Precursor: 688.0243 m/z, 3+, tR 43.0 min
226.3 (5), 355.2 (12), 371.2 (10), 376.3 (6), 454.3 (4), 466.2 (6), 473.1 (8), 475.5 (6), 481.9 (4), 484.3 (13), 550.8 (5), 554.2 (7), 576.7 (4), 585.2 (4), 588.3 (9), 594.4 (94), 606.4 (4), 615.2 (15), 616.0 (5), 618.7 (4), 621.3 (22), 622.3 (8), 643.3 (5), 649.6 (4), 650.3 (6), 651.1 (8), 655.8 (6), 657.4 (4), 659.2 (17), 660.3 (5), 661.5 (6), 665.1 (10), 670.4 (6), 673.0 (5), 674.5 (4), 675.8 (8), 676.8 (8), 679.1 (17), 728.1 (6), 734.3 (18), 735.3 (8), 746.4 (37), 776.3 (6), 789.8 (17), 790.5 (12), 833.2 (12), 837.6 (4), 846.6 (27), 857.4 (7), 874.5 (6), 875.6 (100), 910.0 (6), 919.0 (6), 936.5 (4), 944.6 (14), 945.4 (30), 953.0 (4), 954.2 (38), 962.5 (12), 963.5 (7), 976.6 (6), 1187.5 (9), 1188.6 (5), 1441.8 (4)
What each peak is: 371.2: y4 | 484.3: y5 | 621.3: y6 | 734.3: y7 | 962.5: y9 | 481.9: y9^2 | 1187.5: y11 | 594.4: y11^2 | 588.3: b3 | 746.4: b5 | 550.8: b8^2 | 615.2: b9^2 | 665.1: b10^2 | 1441.8: b11 | 789.8: b12^2 | 846.6: b13^2 | 954.2: b16^2 | 466.2: y5-H2O | 857.4: b6-H2O | 606.4: b9-H2O^2 | 655.8: b10-H2O^2 | 659.2: y12^2 or b4 | 622.3: y6 13C | 735.3: y7 13C | 963.5: y9 13C | 1188.6: y11 13C
Assignment: (+229.16)-MNLASEPQEVLHIGSAH
Confidence: 0.99
Mods: a TMT 6/10/11-plex tag on the N-terminus | Chemical formula: C86[13C]4H145N24[15N]O28S | Backbone bonds with an ion: 10 of 16 | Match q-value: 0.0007 | Protein: PDZ and LIM domain protein 1 (PDLIM1, O00151) | Protein positions: 104-120 | Species: Homo sapiens | Termini: one end was not made by the enzyme

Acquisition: Taxon: Homo sapiens. Protein cleavage by trypsin. The data were collected using CID fragmentation. The fragment scans are low resolution (about ±0.5 m/z).